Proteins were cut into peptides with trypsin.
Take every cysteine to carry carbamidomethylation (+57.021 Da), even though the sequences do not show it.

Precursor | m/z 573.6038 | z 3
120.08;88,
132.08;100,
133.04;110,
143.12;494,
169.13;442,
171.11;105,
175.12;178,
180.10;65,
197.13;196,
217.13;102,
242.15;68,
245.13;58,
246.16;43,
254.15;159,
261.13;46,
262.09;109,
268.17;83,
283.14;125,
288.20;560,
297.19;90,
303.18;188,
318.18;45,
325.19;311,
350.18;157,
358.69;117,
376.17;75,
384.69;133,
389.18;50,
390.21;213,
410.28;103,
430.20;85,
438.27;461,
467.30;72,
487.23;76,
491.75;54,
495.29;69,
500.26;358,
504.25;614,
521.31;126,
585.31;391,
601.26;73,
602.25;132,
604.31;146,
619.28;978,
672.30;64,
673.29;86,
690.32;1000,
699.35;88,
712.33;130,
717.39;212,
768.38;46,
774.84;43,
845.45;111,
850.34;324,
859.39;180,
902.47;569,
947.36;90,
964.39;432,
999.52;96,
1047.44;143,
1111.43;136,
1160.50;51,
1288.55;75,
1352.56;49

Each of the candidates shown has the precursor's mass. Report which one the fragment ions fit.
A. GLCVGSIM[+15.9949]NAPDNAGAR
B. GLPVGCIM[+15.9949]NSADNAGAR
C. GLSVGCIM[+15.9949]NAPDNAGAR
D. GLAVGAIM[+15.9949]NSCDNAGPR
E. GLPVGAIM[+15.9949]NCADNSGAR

GLPVGAIM[+15.9949]NCADNSGAR, choice E. Series b and y, matched ions: 6 for A, 7 for B, 5 for C, 4 for D and 15 for E.

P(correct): 99%
Ion assignments: 133.04 is imm. C(cam) | 143.12 is a(2) | 169.13 is PV-CO internal | 171.11 is b(2) | 175.12 is y(1) | 197.13 is PV internal | 242.15 is GAI internal | 246.16 is y(2) | 254.15 is PVG internal | 261.13 is IM[+15.9949] internal | 262.09 is M[+15.9949]N internal | 268.17 is b(3) | 303.18 is y(3) | 325.19 is PVGA internal | 389.18 is GAIM[+15.9949] internal | 390.21 is y(4) | 438.27 is PVGAI internal | 467.30 is a(6) | 487.23 is y(5)-NH3 | 495.29 is b(6) | 504.25 is y(5) | 585.31 is PVGAIM[+15.9949] internal | 601.26 is y(6)-H2O | 602.25 is y(6)-NH3 | 619.28 is y(6) | 672.30 is y(7)-H2O | 673.29 is y(7)-NH3 | 690.32 is y(7) | 774.84 is y(15)++ | 850.34 is y(8) | 947.36 is y(9)-NH3 | 964.39 is y(9) | 1111.43 is y(10) | 1160.50 is y(11)-CH4SO | 1352.56 is y(13)